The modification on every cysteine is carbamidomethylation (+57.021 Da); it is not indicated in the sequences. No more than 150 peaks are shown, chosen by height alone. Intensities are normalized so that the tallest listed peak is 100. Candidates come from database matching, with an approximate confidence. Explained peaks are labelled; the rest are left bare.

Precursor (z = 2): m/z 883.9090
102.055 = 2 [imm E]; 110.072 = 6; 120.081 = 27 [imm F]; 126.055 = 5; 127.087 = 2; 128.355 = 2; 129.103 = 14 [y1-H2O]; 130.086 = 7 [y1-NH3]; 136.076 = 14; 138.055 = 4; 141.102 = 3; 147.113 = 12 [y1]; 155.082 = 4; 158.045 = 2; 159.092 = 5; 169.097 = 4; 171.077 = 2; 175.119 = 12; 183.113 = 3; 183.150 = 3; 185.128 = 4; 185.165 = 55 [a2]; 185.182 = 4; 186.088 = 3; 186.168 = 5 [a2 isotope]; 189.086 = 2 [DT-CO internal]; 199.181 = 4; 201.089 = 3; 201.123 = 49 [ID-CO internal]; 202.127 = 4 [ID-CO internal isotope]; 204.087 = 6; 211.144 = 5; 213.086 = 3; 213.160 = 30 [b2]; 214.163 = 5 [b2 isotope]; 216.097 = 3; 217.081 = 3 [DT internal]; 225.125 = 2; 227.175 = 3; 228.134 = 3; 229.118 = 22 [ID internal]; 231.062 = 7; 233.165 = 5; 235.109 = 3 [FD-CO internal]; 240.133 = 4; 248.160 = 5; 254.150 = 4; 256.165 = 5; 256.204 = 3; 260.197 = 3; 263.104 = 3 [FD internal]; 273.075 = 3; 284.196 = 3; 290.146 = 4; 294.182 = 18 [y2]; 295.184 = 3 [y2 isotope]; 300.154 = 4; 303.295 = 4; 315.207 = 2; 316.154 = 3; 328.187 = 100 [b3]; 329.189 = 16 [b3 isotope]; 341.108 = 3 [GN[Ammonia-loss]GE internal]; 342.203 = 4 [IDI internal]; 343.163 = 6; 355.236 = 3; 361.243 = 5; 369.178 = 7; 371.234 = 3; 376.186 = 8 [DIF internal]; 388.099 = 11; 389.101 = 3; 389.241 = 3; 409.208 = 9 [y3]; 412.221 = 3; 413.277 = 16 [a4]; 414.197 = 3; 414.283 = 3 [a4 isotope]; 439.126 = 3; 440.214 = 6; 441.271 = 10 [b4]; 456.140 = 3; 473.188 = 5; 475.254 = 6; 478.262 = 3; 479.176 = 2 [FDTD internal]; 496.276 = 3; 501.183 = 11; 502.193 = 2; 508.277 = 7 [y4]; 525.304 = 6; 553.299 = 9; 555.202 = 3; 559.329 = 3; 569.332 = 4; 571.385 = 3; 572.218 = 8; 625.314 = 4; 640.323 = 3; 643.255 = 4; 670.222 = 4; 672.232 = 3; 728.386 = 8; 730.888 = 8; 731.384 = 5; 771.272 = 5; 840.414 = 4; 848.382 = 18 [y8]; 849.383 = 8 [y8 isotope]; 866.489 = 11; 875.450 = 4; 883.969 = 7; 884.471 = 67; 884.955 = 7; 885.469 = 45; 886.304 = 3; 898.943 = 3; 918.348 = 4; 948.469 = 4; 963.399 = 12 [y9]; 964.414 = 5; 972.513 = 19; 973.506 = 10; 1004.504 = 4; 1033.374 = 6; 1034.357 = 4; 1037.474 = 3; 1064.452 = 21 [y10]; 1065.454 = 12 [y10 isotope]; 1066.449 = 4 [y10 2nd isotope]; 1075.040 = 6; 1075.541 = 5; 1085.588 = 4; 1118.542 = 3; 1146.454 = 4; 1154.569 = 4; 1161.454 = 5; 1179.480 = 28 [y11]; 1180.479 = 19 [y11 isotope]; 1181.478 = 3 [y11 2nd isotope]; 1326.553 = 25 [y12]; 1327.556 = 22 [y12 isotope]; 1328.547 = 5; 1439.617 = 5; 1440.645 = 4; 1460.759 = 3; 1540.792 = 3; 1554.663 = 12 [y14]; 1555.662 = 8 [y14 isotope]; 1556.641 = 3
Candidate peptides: {"VIDIFDTDGN[Ammonia-loss]GEVDFK": "more likely than not, 70%", "something unlisted": "less likely, 30%"}
Precursor neutral mass: 1765.803 Da

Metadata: Sample: Homo sapiens. Experimental condition: material: brain tissue; clinical group: control. Digestion protease: trypsin. Acquisition: HCD on Q Exactive HF.